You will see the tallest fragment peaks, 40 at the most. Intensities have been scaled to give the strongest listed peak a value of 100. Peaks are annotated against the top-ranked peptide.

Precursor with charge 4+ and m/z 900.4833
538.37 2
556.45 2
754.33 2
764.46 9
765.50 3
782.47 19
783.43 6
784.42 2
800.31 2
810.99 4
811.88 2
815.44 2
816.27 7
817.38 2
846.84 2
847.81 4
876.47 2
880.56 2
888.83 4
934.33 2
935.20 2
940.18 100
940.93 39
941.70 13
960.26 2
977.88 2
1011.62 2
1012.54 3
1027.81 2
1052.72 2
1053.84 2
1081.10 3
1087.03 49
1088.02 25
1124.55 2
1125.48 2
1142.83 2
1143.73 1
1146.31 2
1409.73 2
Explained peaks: {"1053.84": "y9", "1027.81": "y17²⁺", "1142.83": "y19²⁺ +DD", "940.18": "y24³⁺", "977.88": "y25³⁺ +I", "1087.03": "y28³⁺ +PET", "782.47": "b7", "764.46": "b7-H2O", "765.50": "b7-H2O+i", "783.43": "b7+i"}
Leading candidate: DLLPETIPPPELDDM(ox)TLWQIVINILSEPPKR, 90%
Modified residues: oxidation on M15 | Intensity explained: 58% | Order not fixed by the main ion series: D1-L3, P4-T6, P8-L12, M15-I22, N23-R31

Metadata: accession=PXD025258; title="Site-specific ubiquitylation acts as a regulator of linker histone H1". Sample details: method: intact protein mass, micrOTOF II ESI-TOF. The protease used was trypsin. Spectra were acquired by CID fragmentation. MS2 resolution: low (0.5 m/z tolerance).